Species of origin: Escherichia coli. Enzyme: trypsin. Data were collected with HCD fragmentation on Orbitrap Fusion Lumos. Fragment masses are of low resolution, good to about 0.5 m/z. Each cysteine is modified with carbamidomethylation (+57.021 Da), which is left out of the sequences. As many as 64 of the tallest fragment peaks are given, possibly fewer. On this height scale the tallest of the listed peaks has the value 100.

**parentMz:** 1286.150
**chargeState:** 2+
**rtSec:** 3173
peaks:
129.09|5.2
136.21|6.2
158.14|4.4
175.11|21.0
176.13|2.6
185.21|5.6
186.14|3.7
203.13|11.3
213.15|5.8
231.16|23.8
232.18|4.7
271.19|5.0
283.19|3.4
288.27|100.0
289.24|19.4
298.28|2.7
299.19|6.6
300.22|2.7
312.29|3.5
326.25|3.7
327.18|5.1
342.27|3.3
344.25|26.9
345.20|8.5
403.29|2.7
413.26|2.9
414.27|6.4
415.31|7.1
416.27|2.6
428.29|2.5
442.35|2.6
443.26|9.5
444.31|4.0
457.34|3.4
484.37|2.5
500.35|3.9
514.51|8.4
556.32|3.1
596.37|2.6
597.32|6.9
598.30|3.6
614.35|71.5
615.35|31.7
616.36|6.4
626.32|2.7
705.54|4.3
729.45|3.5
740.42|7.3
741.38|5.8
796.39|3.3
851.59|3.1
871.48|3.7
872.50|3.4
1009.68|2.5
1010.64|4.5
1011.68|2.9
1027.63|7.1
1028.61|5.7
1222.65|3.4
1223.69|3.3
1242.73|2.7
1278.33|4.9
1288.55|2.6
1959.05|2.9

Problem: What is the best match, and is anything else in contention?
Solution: MVLVLGQEYEGLPDAARDPNDLR (secure)

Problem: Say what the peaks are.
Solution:
136.21 → immonium Y
158.14 → y1-NH3
175.11 → y1
203.13 → a2
213.15 → b2-H2O
231.16 → b2
271.19 → y2-NH3
288.27 → y2
326.25 → b3-H2O
327.18 → b3-NH3
344.25 → b3
403.29 → y3
415.31 → a4
443.26 → b4
500.35 → y4-NH3
556.32 → b5
597.32 → y5-NH3
598.30 → y5-NH3 M+1
614.35 → y5
615.35 → y5 M+1
705.54 → y13++
729.45 → y6
851.59 → y15++
1009.68 → y9-H2O
1027.63 → y9
1028.61 → y9 M+1
1222.65 → y11-NH3
1959.05 → y17

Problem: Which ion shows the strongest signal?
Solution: The m/z 288.27 peak is y2, meaning the last 2 residues (LR), charge 1+.